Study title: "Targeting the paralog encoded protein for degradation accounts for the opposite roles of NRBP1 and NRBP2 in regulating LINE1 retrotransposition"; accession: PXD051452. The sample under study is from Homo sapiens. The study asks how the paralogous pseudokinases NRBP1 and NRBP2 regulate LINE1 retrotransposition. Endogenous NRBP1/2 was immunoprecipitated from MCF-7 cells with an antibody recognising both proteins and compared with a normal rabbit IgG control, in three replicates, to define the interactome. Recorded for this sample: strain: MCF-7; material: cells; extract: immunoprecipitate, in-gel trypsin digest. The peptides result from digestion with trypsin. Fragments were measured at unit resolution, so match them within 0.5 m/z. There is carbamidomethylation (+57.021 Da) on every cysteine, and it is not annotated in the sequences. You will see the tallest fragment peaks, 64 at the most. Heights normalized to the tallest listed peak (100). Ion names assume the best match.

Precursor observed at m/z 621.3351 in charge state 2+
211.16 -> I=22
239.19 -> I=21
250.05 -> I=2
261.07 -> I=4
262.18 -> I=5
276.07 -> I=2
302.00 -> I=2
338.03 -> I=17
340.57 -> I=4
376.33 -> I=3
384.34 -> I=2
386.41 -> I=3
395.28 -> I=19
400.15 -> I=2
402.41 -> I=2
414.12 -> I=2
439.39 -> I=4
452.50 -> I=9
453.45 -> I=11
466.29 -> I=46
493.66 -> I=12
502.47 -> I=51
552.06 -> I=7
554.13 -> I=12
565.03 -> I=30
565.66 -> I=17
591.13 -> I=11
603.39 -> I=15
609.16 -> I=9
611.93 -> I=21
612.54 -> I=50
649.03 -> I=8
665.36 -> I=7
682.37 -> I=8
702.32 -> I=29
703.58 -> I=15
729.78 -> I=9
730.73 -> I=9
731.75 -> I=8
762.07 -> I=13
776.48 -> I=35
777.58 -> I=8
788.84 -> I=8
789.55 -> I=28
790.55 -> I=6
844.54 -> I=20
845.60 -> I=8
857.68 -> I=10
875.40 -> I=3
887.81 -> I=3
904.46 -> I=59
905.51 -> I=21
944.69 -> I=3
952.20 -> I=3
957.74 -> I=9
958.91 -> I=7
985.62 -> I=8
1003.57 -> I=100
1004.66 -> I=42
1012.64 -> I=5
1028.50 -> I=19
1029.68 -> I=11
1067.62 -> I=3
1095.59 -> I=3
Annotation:
211.16: a2
239.19: b2
338.03: y2 or b3
395.28: y6^2
453.45: b4
466.29: y3
502.47: y8^2
552.06: y9^2
612.54: parent-18^2
702.32: y5
776.48: b7
777.58: b7 13C
789.55: y6
790.55: y6 13C
904.46: y7
905.51: y7 13C
985.62: y8-18
1003.57: y8
1004.66: y8 13C
1067.62: b9
First choice: [+26.0157]-LVVDSHVQYR (leaning, 80%)
Neutral mass: 1240.656 Da